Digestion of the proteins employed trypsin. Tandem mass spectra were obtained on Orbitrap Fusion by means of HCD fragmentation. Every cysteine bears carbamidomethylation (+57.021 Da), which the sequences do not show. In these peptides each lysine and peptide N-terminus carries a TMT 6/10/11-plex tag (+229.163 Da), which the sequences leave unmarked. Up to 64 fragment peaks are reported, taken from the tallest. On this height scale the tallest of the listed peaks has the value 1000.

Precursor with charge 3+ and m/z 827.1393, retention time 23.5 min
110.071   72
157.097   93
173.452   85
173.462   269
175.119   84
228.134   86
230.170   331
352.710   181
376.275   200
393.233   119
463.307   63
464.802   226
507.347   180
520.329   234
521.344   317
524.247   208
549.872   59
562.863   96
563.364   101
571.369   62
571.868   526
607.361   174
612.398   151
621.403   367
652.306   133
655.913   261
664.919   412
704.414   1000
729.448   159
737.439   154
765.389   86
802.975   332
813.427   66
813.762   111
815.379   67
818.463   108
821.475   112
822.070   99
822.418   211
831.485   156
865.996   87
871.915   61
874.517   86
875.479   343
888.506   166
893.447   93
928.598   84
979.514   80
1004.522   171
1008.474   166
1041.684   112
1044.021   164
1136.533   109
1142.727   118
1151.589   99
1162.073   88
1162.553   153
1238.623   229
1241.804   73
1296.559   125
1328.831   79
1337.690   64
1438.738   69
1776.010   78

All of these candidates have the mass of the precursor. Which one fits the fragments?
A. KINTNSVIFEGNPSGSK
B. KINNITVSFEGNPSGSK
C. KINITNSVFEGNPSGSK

Which one? B, KINNITVSFEGNPSGSK. Matches (b and y ions) = 16 for A, 27 for B and 19 for C.

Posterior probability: 99%
Annotation:
704.414: y5
571.868: b6^2+
664.919: b8^2+
621.403: b7^2+
875.479: y7
802.975: b10^2+
230.170: intact tag
521.344: b5^2+
655.913: b8-18^2+
520.329: y3
1238.623: y10
464.802: b4^2+
376.275: y1
352.710: y5^2+
607.361: y4
1004.522: y8
888.506: b12^2+
729.448: b9-18^2+
831.485: b11^2+
612.398: b7-18^2+
1142.727: b6
1041.684: b5
818.463: y6
563.364: b6-18^2+ isotope
1151.589: y9
562.863: b6-18^2+
228.134: internal IN
928.598: b4
1328.831: b8
1776.010: b12
1241.804: b7
1438.738: y12
1337.690: y11
463.307: y2